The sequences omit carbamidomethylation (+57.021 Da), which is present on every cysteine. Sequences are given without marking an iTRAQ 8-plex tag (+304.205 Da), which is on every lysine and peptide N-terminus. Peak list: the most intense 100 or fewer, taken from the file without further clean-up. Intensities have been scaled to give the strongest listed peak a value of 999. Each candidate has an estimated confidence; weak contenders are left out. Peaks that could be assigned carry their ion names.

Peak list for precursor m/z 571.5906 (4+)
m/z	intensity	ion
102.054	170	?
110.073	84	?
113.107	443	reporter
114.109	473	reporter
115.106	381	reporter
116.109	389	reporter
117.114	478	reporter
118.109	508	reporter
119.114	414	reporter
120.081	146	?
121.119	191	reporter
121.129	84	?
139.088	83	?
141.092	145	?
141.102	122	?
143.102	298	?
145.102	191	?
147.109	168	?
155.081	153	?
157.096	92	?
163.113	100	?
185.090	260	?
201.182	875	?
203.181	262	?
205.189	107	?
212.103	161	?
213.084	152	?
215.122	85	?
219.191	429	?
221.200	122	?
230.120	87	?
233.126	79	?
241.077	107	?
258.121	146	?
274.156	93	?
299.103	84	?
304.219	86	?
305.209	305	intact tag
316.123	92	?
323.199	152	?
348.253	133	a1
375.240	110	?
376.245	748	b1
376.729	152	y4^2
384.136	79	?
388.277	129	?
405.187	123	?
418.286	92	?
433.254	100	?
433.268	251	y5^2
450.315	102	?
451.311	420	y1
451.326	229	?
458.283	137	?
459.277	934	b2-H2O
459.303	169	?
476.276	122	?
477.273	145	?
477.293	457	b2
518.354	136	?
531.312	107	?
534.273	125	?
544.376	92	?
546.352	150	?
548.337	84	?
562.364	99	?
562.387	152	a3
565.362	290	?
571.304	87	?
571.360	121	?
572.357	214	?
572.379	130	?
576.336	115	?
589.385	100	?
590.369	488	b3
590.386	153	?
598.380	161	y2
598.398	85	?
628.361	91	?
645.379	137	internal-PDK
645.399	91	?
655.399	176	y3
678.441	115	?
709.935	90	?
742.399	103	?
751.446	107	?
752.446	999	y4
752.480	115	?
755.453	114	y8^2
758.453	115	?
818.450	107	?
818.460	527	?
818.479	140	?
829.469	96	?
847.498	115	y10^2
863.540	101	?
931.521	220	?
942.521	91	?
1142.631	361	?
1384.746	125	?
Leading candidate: ATLPSPDKLPGFK 0.99
Modified residues: only the fixed ones
Elemental formula: C85[13C]21H175N24[15N]3O27
Precursor error: -19.0 ppm
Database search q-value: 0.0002
From protein: Ubiquitin-like modifier-activating enzyme 1 (Uba1, Q5U300)
Precursor neutral mass: 2282.333 Da
Order not shown by the fragments: P4-S5, P6-K8

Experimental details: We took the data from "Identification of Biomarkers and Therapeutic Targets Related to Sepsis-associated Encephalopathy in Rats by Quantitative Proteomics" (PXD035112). Species of origin: Rattus norvegicus. Recorded for this sample: strain: Sprague-Dawley; material: whole brain tissue; time: 24 h after surgery; mixed groups: cecal ligation and puncture sepsis and sham surgery. Digestion was done with trypsin. Recorded on TripleTOF 5600.